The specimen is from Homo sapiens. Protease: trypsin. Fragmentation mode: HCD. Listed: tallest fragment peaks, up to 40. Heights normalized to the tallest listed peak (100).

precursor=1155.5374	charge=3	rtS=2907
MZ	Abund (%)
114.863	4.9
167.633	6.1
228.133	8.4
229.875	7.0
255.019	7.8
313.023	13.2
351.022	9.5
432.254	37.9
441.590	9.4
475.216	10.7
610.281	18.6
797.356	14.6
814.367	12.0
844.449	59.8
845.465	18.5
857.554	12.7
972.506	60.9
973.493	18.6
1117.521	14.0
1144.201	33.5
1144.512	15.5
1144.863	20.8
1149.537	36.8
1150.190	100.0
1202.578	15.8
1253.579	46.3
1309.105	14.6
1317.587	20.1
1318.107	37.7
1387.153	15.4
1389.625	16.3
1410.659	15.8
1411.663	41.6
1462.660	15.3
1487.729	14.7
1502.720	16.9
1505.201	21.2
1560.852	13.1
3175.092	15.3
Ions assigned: 432.254: y4, 844.449: y8, 972.506: y9 +Q, 1317.587: y12 +DDD, 1253.579: y23++, 1410.659: y25++ +WQ, 1117.521: b10, 1309.105: y24-NH3++, 814.367: b7-NH3, 1149.537: precursor-H2O+++
Rank 1: QTLNSTWQGTDLMHNHVLADDDQPSLDSLGR - highly likely, 90%
Elemental formula: C145H226N44O53S | Theoretical neutral mass: 3463.6063 Da | Intensity explained: 37% | Bonds covered: 7 of 30 | Protein: Rho guanine nucleotide exchange factor 7 (ARHGEF7, Q14155) | Stretches of unproven order: Q1-T6, W7-Q8, G9-T10, D11-A19, P24-D27, S28-R31